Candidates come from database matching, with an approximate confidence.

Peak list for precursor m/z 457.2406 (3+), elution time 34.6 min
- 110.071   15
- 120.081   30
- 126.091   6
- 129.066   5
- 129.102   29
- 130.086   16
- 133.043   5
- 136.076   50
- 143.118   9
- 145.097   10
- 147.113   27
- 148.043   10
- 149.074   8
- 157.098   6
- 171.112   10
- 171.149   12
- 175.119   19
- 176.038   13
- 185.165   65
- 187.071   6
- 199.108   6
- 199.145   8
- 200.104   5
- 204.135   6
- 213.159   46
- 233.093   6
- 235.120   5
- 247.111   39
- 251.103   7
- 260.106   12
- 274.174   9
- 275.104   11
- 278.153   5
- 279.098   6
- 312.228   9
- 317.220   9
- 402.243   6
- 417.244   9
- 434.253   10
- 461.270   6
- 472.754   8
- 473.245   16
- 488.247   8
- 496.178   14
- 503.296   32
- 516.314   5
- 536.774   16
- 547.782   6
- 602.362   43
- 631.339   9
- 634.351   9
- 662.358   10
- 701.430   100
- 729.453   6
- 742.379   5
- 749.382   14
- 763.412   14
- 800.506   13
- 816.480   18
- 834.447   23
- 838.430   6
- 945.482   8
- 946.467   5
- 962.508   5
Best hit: VPTPHFHYIMK
Match probability: 99%
Formula: C66H96N16O14S
Monoisotopic mass: 1368.7013 Da
Precursor mass error: -0.9 ppm
Cleavages seen: 5 of 10
Precursor neutral mass: 1368.700 Da
Order taken from the database: V1-T3, F6-I9
Peaks accounted for: 147.113 -> y1 | 278.153 -> y2 | 838.430 -> y6 | 488.247 -> y7^2 | 536.774 -> y8^2 | 129.102 -> y1-18 | 130.086 -> y1-17 | 110.071 -> imm(H) | 120.081 -> imm(F) | 136.076 -> imm(Y)

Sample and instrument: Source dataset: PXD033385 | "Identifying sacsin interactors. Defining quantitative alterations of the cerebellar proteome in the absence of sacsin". The study's record names Homo sapiens and Mus musculus. Conditions of this sample: strain: C57BL/6; material: cerebellum; genotype: wild type; extract: whole tissue lysate (8 M urea); method: Orbitrap Exploris 480. Proteolysis: trypsin. Fragmented by HCD.